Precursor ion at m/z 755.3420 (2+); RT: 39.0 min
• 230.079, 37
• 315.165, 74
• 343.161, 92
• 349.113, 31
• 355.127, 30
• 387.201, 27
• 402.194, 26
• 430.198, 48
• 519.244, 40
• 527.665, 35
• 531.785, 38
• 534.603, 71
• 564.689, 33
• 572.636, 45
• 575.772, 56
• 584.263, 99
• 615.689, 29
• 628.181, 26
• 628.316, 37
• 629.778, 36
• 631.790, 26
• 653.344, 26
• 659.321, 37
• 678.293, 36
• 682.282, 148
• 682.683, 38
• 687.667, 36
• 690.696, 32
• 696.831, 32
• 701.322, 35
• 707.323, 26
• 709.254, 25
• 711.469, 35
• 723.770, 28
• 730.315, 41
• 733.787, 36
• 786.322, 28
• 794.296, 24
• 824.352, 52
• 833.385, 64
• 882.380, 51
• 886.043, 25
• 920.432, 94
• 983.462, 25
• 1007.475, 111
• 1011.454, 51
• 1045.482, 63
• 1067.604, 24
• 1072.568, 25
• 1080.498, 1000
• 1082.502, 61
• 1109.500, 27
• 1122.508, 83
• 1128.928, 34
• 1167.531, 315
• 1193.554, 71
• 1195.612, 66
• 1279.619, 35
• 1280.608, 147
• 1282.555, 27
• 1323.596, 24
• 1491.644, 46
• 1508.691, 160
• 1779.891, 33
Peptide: NDLSPTTVM[Dioxidation]SEGAR
Estimated confidence: weak
Neutral mass: 1508.669 Da
Assignments: [(519.244, "y5"), (682.282, "y6"), (983.462, "y9"), (1080.498, "y10"), (1167.531, "y11"), (584.263, "y11²⁺"), (1280.608, "y12"), (230.079, "b2"), (343.161, "b3"), (430.198, "b4"), (315.165, "a3")]

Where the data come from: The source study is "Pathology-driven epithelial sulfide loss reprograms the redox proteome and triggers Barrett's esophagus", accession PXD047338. The sample derives from Homo sapiens. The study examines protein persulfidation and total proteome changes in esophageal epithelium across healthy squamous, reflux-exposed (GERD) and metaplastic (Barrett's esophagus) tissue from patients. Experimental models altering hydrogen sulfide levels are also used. Conditions of this sample: material: esophageal biopsy. The digesting enzyme was trypsin. Analysis was carried out on timsTOF Pro 2.